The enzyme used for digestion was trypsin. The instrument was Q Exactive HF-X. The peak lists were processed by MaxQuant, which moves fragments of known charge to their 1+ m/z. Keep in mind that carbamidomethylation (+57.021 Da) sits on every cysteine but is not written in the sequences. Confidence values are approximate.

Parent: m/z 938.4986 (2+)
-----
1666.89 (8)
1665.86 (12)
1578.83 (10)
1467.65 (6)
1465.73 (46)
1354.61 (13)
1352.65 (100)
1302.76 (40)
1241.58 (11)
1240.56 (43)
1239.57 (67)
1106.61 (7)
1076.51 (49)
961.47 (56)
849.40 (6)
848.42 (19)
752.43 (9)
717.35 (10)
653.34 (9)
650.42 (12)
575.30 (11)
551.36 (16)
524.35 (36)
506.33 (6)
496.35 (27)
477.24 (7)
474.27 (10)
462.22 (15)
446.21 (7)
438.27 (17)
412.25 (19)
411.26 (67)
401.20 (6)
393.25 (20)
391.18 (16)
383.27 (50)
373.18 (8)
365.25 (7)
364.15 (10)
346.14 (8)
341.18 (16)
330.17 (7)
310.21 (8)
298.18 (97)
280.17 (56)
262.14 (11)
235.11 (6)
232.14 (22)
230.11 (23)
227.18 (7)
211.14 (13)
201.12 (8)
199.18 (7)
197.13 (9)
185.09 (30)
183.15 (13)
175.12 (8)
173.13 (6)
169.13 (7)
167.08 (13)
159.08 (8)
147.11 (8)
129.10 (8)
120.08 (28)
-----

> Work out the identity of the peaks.
167.08 = int(PS-H2O), 173.13 = int(SL-CO), 175.12 = y1, 183.15 = a2, 185.09 = int(PS), 199.18 = int(LI-CO), 201.12 = int(SL), 211.14 = b2, 227.18 = int(LI), 232.14 = y2, 280.17 = b3-H2O, 298.18 = b3, 383.27 = a4, 393.25 = b4-H2O, 411.26 = b4, 474.27 = y4, 496.35 = a5, 506.33 = b5-H2O, 524.35 = b5, 717.35 = y6, 961.47 = y8, 1076.51 = y9, 1239.57 = y10, 1352.65 = y11, 1465.73 = y12, 1578.83 = y13, 1665.86 = y14

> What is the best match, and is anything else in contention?
IPSLIIYDIMNELEGR
Certainty: secure, 99%
Next best: nothing close

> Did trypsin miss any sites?
Missed cleavages: none.

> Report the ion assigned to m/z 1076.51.
At m/z 1076.51: y9, corresponding to the last 9 residues (DIMNELEGR), charge 1+.